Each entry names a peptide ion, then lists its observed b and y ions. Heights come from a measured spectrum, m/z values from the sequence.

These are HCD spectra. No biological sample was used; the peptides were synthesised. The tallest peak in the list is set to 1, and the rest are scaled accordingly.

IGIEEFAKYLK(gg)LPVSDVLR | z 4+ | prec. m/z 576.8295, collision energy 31
171.11 <0.17> b2
175.12 <0.04> y1
284.20 <0.03> b3
288.20 <0.01> y2
295.17 <0.02> y5^2
387.27 <0.09> y3
393.23 <0.43> y7^2
413.24 <0.03> b4
449.77 <0.05> y8^2
502.30 <0.07> y4
539.64 <0.02> b13^3
542.28 <0.02> b5
570.84 <0.03> y9^2
589.33 <0.55> y5
674.37 <0.02> y16^3
688.40 <0.13> y6
703.89 <0.07> b11^2
731.08 <0.07> y18^3
772.96 <0.02> y12^2
785.45 <1.00> y7
808.48 <0.07> y13^2
808.96 <0.03> b13^2
882.01 <0.08> y14^2
898.54 <0.10> y8
946.54 <0.07> y15^2
1011.06 <0.09> y16^2
1051.55 <0.13> b9
1164.63 <0.02> b10
1406.77 <0.04> b11

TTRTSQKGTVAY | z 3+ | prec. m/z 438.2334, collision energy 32
182.08 <1.00> y1
203.10 <0.03> b2
253.12 <0.17> y2
359.20 <0.06> b3
402.22 <0.04> b7^2
430.73 <0.08> b8^2
460.25 <0.04> b4
481.26 <0.14> b9^2
530.79 <0.07> b10^2
547.28 <0.07> b5
566.31 <0.03> b11^2
606.32 <0.01> y11^2
675.34 <0.32> b6
803.44 <0.12> b7
860.46 <0.06> b8

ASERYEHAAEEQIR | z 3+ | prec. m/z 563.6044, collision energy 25
159.08 <0.02> b2
175.12 <0.06> y1
288.20 <0.02> y2
408.71 <0.04> y7^2
416.26 <0.06> y3
437.20 <1.00> b7^2
472.71 <0.76> b8^2
477.24 <0.14> y8^2
508.23 <0.35> b9^2
545.30 <0.14> y4
572.75 <0.19> b10^2
607.28 <0.01> b5
623.30 <0.01> y10^2
637.28 <0.06> b11^2
674.35 <0.26> y5
701.31 <0.05> b12^2
736.33 <0.15> b6
745.38 <0.47> y6
757.85 <0.03> b13^2
765.87 <0.03> y12^2
809.38 <0.03> y13^2
816.42 <0.29> y7
873.38 <0.07> b7

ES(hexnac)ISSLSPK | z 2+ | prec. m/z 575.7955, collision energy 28
147.11 <0.07> y1
244.17 <0.61> y2
331.20 <1.00> y3
366.22 <0.07> y7^2
444.28 <0.25> y4
531.31 <0.50> y5
618.35 <1.00> y6
731.43 <0.28> y7

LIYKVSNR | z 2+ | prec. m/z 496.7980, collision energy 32
175.12 <0.06> y1
227.18 <0.26> b2
289.16 <0.01> y2
302.18 <0.12> y5^2
376.19 <0.20> y3
383.71 <0.41> y6^2
390.24 <0.02> b3
440.26 <0.14> y7^2
475.26 <0.61> y4
603.36 <0.43> y5
617.40 <0.02> b5
766.42 <1.00> y6
879.50 <0.05> y7

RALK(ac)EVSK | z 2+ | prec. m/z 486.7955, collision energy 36
147.11 <0.54> y1
228.15 <0.01> b2
234.14 <0.63> y2
256.17 <0.17> b4^2
320.69 <0.09> b5^2
333.21 <0.07> y3
413.74 <0.02> b7^2
462.26 <0.08> y4
511.34 <0.36> b4
632.36 <0.09> y5
640.38 <1.00> b5
739.45 <0.27> b6
745.45 <0.01> y6
816.48 <0.02> y7
826.48 <0.16> b7

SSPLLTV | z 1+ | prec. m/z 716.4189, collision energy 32
175.07 <0.02> b2
219.13 <0.11> y2
272.12 <0.32> b3
332.22 <0.15> y3
385.21 <1.00> b4
445.30 <0.01> y4
498.29 <0.32> b5
542.35 <0.65> y5
599.34 <0.10> b6
629.39 <0.01> y6

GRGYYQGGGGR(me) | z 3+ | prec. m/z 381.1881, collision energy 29
152.09 <0.05> y3^2
180.60 <0.06> y4^2
189.13 <0.13> y1
209.11 <0.02> y5^2
214.13 <0.03> b2
246.16 <0.09> y2
271.15 <0.07> b3
299.14 <0.01> b5^2
303.18 <0.22> y3
360.20 <0.32> y4
417.22 <1.00> y5
434.21 <0.47> b4
597.28 <0.31> b5
725.34 <0.02> b6

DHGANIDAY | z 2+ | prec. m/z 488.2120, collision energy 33
182.08 <1.00> y1
253.09 <0.05> b2
253.12 <0.09> y2
304.64 <0.02> b6^2
310.11 <0.03> b3
362.16 <0.18> b7^2
381.15 <0.03> b4
495.19 <0.25> b5
608.28 <0.18> b6
723.31 <0.80> b7
794.34 <0.30> b8